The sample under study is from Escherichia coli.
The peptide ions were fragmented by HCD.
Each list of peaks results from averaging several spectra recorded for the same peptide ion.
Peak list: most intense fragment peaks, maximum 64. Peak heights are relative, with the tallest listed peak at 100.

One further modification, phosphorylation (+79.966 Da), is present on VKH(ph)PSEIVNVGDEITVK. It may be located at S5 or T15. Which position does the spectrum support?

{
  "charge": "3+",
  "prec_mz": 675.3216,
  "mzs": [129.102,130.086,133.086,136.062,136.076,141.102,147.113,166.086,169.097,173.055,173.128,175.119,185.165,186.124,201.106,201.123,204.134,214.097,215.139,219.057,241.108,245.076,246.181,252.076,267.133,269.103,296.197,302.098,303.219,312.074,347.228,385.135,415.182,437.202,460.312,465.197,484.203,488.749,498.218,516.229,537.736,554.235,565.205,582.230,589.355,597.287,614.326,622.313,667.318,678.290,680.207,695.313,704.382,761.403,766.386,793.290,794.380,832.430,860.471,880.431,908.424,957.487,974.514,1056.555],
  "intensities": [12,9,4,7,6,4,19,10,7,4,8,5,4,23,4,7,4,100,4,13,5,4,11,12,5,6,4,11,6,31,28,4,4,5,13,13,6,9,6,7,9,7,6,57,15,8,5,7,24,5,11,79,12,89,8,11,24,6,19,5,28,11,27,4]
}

The site is S5, and the peptide is written VKH(ph)PS(ph)EIVNVGDEITVK. y3 at 347.228, y7 at 761.403 and y9 at 974.514 will fit S5 but will not fit T15.

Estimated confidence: 99%
Assignments: 147.113 [y1 +K] | 246.181 [y2 +V] | 347.228 [y3 +T] | 460.312 [y4 +I] | 589.355 [y5 +E] | 704.382 [y6 +D] | 761.403 [y7 +G] | 860.471 [y8 +V] | 974.514 [y9 +N] | 129.102 [y1-H2O] | 130.086 [y1-NH3] | 957.487 [y9-NH3] | 1056.555 [y10-NH3] | 214.097 [b3-H2O++] | 302.098 [internal GDE] | 415.182 [internal GDEI]